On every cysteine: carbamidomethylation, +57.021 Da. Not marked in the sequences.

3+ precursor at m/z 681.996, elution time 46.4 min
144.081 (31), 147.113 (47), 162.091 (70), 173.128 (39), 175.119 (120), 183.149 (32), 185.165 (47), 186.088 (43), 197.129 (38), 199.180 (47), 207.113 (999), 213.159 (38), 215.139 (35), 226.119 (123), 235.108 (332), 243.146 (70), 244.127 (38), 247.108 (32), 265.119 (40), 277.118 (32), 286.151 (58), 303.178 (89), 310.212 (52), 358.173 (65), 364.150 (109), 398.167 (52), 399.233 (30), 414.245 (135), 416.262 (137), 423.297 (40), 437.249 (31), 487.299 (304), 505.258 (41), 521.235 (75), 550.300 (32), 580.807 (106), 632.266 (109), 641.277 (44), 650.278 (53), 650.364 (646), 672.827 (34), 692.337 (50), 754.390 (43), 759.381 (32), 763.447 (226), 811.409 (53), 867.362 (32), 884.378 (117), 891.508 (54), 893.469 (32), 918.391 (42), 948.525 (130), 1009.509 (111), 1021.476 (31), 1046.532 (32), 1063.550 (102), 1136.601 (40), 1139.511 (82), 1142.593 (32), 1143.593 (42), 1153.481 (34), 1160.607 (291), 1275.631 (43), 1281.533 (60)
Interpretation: SFEYNKDPN(deam)GQIYAIQR [near certain]
Molecular formula: C91H134N24O30; Share of listed intensity explained: 73%; Bond coverage: 13 of 16; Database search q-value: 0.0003; Species: Myxococcus xanthus; Observed mass: 2042.966 Da
Labelled peaks: 175.119 (y1 +R), 303.178 (y2 +Q), 416.262 (y3 +I), 487.299 (y4 +A), 650.364 (y5 +Y), 763.447 (y6 +I), 891.508 (y7 +Q), 948.525 (y8 +G), 1063.550 (y9 +N(deam)), 1160.607 (y10 +P), 580.807 (y10²⁺), 1275.631 (y11 +D), 235.108 (b2 +SF), 364.150 (b3 +E), 884.378 (b7), 1153.481 (b10 +PN(deam)G), 1281.533 (b11 +Q), 641.277 (b11²⁺), 286.151 (y2-NH3), 399.233 (y3-NH3), 1046.532 (y9-NH3), 632.266 (b11-H2O²⁺), 207.113 (a2), 186.088 (internal GQ), 243.146 (internal NK), 244.127 (internal KD), 277.118 (internal FE), 358.173 (internal NKD), 398.167 (internal PN(deam)GQ), 521.235 (internal YNKD)

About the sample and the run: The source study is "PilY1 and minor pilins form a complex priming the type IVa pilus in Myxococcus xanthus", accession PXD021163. This sample is of Myxococcus xanthus DK 1622 origin. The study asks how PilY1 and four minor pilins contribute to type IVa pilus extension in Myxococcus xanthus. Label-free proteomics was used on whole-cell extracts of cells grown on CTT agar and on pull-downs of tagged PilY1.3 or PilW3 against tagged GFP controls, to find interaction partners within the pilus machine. Digestion was done with trypsin. The measurements were made on Q Exactive.